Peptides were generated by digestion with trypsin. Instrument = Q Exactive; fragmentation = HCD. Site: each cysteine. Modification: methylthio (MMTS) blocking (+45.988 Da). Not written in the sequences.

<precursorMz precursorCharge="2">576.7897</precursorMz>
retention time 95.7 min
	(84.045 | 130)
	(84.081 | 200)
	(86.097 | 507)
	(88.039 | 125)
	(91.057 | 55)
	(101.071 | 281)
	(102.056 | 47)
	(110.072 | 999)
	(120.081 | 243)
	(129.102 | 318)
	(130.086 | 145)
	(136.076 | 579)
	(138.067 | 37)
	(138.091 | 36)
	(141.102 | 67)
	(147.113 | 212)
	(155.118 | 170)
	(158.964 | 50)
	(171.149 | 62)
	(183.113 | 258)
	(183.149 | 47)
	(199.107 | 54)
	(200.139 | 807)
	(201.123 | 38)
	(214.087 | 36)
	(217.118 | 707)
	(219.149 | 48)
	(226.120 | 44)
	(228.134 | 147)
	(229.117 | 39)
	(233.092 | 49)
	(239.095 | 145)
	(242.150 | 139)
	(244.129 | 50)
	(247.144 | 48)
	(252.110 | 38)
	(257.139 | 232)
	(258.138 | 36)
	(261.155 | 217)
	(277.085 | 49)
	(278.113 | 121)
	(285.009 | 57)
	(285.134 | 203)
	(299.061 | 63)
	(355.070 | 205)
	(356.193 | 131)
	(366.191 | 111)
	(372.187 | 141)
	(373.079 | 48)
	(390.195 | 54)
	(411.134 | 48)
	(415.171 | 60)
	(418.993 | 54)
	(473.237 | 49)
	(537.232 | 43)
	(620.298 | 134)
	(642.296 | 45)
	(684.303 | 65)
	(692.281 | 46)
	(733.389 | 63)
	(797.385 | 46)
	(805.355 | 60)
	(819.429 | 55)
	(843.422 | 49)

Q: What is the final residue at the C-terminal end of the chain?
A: Lysine, symbol K.

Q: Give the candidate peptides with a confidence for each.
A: NLQLFM[+15.9949]ENK
Reliability: 0.99

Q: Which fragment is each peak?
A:
* 84.045 = imm E-H2O
* 84.081 = imm K-NH3
* 86.097 = imm L/I
* 101.071 = imm Q
* 102.056 = imm E
* 120.081 = imm F
* 129.102 = y1-H2O
* 130.086 = y1-NH3
* 147.113 = y1
* 200.139 = a2
* 228.134 = b2
* 244.129 = y2-NH3
* 261.155 = y2
* 356.193 = b3
* 372.187 = y3-H2O
* 390.195 = y3
* 473.237 = y4-CH4SO
* 537.232 = y4
* 620.298 = y5-CH4SO
* 684.303 = y5
* 733.389 = y6-CH4SO
* 797.385 = y6

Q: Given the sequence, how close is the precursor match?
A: The calculated m/z comes out at 576.7895, for an error of +0.3 ppm.

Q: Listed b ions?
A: b2 and b3.